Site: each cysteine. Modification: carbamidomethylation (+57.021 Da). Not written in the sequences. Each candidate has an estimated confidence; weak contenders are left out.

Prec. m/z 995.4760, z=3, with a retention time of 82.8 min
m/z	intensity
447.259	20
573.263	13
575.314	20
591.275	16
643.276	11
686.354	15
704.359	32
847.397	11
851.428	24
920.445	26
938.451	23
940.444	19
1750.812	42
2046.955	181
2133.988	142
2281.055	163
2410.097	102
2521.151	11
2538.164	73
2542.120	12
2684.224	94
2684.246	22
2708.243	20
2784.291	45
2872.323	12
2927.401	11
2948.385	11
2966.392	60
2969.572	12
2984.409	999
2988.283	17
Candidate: ISVFQEFSPAQGFSGVTQVQGFHDDTR
Confidence in the match: 90%
Also possible: none in contention
Modifications: none
Molecular formula: C133H194N36O43
Bonds covered: 9 of 26
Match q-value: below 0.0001
Neutral mass: 2983.406 Da
Ions assigned: 643.276 y5, 847.397 y15^2, 1750.812 y16, 2046.955 y19, 2133.988 y20, 2281.055 y21, 2410.097 y22, 2538.164 y23, 2784.291 y25, 447.259 b4, 575.314 b5, 704.359 b6, 851.428 b7, 938.451 b8, 686.354 b6-18, 920.445 b8-18, 2984.409 prec

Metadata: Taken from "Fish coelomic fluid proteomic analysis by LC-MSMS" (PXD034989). Protein digestion was performed with trypsin. Data acquired on timsTOF Pro.